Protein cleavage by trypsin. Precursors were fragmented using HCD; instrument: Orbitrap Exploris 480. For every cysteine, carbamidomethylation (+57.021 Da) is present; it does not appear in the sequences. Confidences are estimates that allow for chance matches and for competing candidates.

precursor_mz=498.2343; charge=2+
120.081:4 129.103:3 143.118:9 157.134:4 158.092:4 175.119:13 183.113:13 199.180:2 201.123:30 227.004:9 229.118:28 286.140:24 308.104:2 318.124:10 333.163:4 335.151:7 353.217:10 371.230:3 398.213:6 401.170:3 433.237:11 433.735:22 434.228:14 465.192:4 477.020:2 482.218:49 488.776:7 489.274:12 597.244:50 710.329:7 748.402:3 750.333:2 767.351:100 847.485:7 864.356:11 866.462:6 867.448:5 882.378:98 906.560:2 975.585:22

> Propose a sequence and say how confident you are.
1) IDGLDFCR | very high

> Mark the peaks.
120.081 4 F immonium
129.103 3 ?
143.118 9 ?
157.134 4 ?
158.092 4 y1-NH3
175.119 13 y1
183.113 13 ?
199.180 2 ?
201.123 30 a2
227.004 9 ?
229.118 28 b2
286.140 24 b3
308.104 2 int. FC
318.124 10 y2-NH3
333.163 4 ?
335.151 7 y2
353.217 10 ?
371.230 3 ?
398.213 6 ?
401.170 3 int. DGLD
433.237 11 ?
433.735 22 ?
434.228 14 ?
465.192 4 y3-NH3
477.020 2 ?
482.218 49 y3
488.776 7 ?
489.274 12 ?
597.244 50 y4
710.329 7 y5
748.402 3 ?
750.333 2 ?
767.351 100 y6
847.485 7 ?
864.356 11 ?
866.462 6 ?
867.448 5 ?
882.378 98 y7
906.560 2 ?
975.585 22 ?

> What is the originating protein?
Histone acetyltransferase KAT6A (KAT6A, Q92794), residues 387 to 394.

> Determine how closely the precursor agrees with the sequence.
The calculated m/z equals 498.2344; accordingly, the error equals -0.2 ppm.